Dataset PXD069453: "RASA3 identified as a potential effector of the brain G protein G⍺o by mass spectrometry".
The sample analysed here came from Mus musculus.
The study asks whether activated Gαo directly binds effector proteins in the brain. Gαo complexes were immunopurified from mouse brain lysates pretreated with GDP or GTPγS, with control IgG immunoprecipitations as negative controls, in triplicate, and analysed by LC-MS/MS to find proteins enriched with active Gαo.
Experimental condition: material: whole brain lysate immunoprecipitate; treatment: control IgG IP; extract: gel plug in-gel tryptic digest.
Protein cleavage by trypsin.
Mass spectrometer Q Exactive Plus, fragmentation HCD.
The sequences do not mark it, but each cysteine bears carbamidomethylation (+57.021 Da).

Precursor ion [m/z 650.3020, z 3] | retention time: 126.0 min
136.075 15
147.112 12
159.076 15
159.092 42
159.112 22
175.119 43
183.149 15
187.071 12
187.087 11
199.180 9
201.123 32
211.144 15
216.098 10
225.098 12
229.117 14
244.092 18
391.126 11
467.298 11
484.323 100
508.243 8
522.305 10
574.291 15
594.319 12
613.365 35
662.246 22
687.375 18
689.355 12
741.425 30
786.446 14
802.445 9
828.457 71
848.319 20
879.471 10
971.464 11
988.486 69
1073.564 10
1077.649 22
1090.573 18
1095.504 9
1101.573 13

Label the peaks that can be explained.
- 175.119: y1 +R
- 484.323: y4 +PLV
- 613.365: y5 +E
- 741.425: y6 +Q
- 828.457: y7 +S
- 988.486: y8 +C
- 1101.573: y9 +L
- 187.071: b2 +DA
- 244.092: b3 +G
- 391.126: b4 +M(ox)
- 662.246: b7 +AEA
- 848.319: b8 +W
- 467.298: y4-17
- 971.464: y8-17
- 159.076: a2
- 216.098: a3
- 183.149: PL-28 internal
- 211.144: PL internal
- 159.092: imm. W

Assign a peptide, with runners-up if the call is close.
DAGM(ox)AEAWLCSQEPLVR
Confidence: firm
Could also be: n/a